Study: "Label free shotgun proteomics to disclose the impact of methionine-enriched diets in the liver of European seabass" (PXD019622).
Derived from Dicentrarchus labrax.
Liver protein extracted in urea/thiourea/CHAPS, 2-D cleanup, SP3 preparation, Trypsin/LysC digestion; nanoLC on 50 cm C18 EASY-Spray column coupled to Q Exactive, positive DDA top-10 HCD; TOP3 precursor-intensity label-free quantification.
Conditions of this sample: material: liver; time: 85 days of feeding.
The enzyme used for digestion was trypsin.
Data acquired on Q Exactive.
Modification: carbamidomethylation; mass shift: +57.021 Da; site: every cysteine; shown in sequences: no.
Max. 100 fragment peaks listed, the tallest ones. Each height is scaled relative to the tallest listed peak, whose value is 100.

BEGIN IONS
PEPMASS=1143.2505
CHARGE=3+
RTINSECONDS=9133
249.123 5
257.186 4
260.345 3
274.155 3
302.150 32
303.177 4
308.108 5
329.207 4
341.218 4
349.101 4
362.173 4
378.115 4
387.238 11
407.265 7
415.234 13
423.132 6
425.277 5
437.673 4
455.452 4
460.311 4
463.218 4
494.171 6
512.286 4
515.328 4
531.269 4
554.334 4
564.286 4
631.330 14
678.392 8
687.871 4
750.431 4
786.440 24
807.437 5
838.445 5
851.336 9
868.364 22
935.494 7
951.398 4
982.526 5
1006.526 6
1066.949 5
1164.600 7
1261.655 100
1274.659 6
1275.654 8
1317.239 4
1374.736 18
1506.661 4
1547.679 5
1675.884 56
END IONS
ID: FCDAFNIPIITFVDVPGFLPGTAQEYGGIIR
Estimated probability: 90%
Could also be: -
Error: -0.7 ppm | Matched intensity: 72% | Backbone bonds with an ion: 13 of 30 | Organism: Dicentrarchus labrax | Neutral mass: 3426.730 Da | Residues whose order the peaks leave open: F1-C2, F5-I7, P8-V15, P16-F18, G21-T22, G27-R31
Peak annotations: 249.123 is int TF, 302.150 is int PGF, 308.108 is b2, 341.218 is int GGII, 362.173 is int FVD, 415.234 is int PGFL, 423.132 is b3, 425.277 is int PIIT, 463.218 is int TFVD, 494.171 is b4, 512.286 is int PGFLP, 515.328 is y5, 631.330 is y12(2+), 678.392 is y6, 687.871 is y13(2+), 807.437 is y7, 838.445 is y16(2+), 851.336 is b7-NH3, 868.364 is b7, 935.494 is y8, 1006.526 is y9, 1164.600 is y11, 1261.655 is y12, 1374.736 is y13, 1675.884 is y16